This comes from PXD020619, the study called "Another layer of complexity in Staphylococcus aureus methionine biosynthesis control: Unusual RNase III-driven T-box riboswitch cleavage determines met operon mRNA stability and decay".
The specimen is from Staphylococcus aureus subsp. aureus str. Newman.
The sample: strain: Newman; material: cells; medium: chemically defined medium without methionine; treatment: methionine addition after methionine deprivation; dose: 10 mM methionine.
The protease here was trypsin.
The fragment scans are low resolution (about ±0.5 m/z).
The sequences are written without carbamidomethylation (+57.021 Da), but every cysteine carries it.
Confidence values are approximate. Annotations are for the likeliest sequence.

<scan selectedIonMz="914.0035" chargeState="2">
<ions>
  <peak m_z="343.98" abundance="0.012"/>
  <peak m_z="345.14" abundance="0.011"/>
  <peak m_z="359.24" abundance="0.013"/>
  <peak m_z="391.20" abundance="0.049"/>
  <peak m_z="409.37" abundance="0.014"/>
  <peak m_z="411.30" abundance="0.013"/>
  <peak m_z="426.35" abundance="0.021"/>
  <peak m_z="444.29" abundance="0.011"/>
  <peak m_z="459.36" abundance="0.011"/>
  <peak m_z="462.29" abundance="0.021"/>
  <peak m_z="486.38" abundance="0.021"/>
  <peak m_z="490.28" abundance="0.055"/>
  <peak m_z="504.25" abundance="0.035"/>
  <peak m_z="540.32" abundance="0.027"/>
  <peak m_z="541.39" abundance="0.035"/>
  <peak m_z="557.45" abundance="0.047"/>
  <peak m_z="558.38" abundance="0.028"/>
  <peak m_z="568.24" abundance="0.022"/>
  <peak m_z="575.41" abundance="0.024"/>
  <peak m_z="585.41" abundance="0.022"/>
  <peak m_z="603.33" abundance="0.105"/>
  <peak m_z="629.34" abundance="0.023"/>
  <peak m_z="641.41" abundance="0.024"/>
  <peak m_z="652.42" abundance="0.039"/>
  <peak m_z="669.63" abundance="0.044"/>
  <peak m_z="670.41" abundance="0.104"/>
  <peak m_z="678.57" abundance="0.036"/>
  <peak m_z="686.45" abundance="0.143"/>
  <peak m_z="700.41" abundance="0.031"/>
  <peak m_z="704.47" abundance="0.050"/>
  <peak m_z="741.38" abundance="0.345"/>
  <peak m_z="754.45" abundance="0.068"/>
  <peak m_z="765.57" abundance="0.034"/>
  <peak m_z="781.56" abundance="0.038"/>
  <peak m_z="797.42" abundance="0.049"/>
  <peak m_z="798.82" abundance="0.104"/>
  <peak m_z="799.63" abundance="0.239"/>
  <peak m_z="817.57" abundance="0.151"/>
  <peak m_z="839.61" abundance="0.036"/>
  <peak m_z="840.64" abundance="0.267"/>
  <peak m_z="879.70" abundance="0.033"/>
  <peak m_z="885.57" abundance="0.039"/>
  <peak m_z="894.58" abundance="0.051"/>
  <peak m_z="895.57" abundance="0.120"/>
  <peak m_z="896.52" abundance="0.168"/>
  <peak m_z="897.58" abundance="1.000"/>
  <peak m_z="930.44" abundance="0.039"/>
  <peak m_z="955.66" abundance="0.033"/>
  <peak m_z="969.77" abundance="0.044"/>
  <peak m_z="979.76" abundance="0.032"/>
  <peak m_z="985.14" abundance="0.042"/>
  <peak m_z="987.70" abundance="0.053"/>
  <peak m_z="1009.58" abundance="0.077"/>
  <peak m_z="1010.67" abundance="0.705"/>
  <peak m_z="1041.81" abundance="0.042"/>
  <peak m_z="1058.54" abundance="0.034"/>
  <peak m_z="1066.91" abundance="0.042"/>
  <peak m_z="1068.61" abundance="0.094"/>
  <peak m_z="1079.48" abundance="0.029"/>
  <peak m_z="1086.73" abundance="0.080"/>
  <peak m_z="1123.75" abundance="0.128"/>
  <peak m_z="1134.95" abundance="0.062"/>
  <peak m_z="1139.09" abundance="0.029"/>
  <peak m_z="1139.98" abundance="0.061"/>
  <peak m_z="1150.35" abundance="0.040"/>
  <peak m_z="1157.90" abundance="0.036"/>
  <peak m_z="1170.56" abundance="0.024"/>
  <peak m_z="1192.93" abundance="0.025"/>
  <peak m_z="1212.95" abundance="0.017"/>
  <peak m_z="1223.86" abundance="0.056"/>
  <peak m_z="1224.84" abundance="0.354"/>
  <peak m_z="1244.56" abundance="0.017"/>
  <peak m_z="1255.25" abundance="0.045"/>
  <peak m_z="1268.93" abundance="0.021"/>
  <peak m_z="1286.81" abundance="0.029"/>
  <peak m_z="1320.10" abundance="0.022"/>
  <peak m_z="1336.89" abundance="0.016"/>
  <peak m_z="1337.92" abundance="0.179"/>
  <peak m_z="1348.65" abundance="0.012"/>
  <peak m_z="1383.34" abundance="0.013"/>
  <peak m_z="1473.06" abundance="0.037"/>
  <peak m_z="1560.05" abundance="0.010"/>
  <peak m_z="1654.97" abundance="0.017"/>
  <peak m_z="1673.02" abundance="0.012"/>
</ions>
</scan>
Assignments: 391.20 [b4], 409.37 [y4-NH3], 426.35 [y4], 462.29 [a5], 490.28 [b5], 541.39 [y5], 575.41 [a6], 585.41 [b6-H2O], 603.33 [b6], 652.42 [y6-H2O], 669.63 [y13(2+)], 670.41 [y6], 686.45 [b7-H2O], 704.47 [b7], 741.38 [y7], 799.63 [b8-H2O], 817.57 [b8], 840.64 [y8], 897.58 [y9], 969.77 [b10-H2O], 987.70 [b10], 1010.67 [y10], 1068.61 [b11-H2O], 1086.73 [b11], 1123.75 [y11], 1157.90 [b12], 1224.84 [y12], 1268.93 [b13-H2O], 1286.81 [b13], 1337.92 [y13], 1654.97 [b17-H2O], 1673.02 [b17]
Possible sequences: {"FGADVITILGVAEDASIK(+8.01)": "99%"}
Calculated monoisotopic mass: 1825.9917 Da
Precursor error: +0.4 ppm
Explained intensity: 70%
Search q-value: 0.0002
Organism: Staphylococcus aureus
Neutral mass: 1825.992 Da